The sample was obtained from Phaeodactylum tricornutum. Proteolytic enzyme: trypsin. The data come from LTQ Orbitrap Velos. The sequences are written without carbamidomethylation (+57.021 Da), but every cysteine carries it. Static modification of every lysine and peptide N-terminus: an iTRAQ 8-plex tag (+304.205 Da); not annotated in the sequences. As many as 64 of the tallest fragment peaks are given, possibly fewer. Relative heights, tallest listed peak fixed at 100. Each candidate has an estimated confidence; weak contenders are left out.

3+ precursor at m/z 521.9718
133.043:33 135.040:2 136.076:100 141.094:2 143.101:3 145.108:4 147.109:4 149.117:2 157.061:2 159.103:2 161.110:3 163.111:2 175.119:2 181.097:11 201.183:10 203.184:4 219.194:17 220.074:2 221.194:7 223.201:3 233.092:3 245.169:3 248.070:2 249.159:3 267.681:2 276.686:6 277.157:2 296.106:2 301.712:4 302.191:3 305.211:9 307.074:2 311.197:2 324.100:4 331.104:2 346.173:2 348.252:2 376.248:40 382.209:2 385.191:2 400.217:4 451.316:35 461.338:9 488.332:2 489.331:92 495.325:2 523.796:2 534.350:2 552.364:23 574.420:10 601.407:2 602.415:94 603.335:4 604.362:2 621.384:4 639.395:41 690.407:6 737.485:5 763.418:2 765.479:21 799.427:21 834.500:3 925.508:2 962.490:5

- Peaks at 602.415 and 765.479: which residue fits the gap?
  A difference of 163.064 is observed; it matches tyrosine (Y), residue mass 163.063.

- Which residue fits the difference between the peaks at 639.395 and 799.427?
  Measured gap 160.032 versus residue mass 160.031: a match to cysteine (C) with carbamidomethylation.

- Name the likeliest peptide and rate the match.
  ALLYCSTK, confident

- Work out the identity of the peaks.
  133.04 imm C(cam); 136.08 imm Y; 220.07 int. CS-CO; 248.07 int. CS; 267.68 y2-H2O 2+; 276.69 y2 2+; 296.11 int. YC-CO; 305.21 whole tag; 311.20 y3-H2O 2+; 324.10 int. YC; 348.25 a1; 376.25 b1; 400.22 y4 2+; 451.32 y1; 461.34 a2; 489.33 b2; 534.35 y2-H2O; 552.36 y2; 574.42 a3; 602.42 b3; 621.38 y3-H2O; 639.40 y3; 737.49 a4; 765.48 b4; 799.43 y4; 925.51 b5; 962.49 y5

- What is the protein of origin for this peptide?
  Mitochondria-targeted chaperonin (CPN60_1, B7FQ72), residues 442 to 449.

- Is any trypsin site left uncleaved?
  The peptide contains none.

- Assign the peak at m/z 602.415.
  At m/z 602.415 the ion is b3, which denotes the first 3 residues (ALL), charge 1+.

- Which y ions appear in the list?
  y1, y2, y3, y4 and y5.